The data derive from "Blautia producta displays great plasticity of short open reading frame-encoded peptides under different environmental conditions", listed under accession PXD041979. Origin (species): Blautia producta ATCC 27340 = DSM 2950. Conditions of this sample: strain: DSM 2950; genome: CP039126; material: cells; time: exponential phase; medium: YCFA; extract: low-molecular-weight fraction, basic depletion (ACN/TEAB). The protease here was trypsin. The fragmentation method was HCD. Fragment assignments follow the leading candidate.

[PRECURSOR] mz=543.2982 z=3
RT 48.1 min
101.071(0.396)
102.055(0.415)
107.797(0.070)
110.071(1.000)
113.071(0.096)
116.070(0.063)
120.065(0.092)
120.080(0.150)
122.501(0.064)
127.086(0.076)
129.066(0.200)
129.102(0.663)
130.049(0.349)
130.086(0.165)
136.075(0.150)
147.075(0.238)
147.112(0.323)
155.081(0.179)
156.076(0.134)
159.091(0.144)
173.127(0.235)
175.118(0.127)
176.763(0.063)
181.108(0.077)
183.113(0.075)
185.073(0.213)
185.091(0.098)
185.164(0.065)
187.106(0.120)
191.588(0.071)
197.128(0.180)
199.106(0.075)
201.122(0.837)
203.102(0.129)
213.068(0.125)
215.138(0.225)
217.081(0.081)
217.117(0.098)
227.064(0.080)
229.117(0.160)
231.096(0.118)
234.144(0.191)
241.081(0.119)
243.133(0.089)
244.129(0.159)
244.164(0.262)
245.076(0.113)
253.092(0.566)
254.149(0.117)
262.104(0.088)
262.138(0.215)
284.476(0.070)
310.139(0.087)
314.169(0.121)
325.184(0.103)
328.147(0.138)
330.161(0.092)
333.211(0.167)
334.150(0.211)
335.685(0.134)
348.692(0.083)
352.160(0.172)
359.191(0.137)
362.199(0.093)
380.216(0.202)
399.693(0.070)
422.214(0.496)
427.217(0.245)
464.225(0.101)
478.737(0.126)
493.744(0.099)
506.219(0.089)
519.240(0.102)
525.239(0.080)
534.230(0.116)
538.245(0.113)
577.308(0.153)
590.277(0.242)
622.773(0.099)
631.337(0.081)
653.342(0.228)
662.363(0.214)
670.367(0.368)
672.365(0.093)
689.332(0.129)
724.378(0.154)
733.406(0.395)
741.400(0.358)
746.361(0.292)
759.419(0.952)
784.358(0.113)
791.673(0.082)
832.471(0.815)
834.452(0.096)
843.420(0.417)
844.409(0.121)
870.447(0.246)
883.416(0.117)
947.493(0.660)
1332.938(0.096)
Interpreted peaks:
y1 +K 147.112
y2 +S 234.144
y3 +V 333.211
y6 +TEV 662.363
y7 +P 759.419
y7^2+ 380.216
b6 670.367
b6^2+ 335.685
b7 +A 741.400
y1-H2O 129.102
y1-NH3 130.086
y2-NH3 217.117
y8-NH3 870.447
b6-NH3 653.342
b7-NH3 724.378
b7-H2O^2+ 362.199
int(PTE-H2O) 310.139
int(PTE) 328.147
int(PTEV) 427.217
Q immonium 101.071
E immonium 102.055
W immonium 159.091
ID: KWLANGAQPTEVVSK - 0.99
Chemical formula: C73H118N20O22
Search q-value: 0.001
Precursor neutral mass: 1626.873 Da